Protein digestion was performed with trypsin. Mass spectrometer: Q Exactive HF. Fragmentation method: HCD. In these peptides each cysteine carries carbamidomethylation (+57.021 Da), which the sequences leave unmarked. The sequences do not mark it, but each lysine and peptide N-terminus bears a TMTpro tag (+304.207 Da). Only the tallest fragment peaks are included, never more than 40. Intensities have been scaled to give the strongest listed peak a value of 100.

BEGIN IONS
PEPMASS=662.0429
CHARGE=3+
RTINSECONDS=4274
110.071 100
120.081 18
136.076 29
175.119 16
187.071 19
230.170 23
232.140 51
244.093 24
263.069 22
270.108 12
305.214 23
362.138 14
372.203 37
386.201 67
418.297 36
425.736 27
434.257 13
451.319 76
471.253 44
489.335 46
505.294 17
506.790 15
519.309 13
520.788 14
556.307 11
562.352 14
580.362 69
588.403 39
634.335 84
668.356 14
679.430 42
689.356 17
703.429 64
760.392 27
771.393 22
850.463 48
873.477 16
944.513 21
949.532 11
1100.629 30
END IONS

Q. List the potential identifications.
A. IAVDM[Oxidation]VGEGLVEK
Conf.: 90%

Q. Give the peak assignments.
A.
- y1, 451.319
- y2, 580.362
- b4, 703.429
- b5, 850.463
- b2, 489.335
- y3, 679.430
- b3, 588.403
- b1, 418.297
- GEG internal, 244.093
- intact tag, 305.214
- y2-H2O, 562.352
- VDM[Oxidation] internal, 362.138
- b6, 949.532
Apparently also in the isolation window: VDDHIGVAIAGLTADGR [z=3] - y1 175.119, y2 232.140, b2 519.309, b3 634.335, y7 689.356, y8 760.392, b4 771.393, y9 873.477, y10 944.513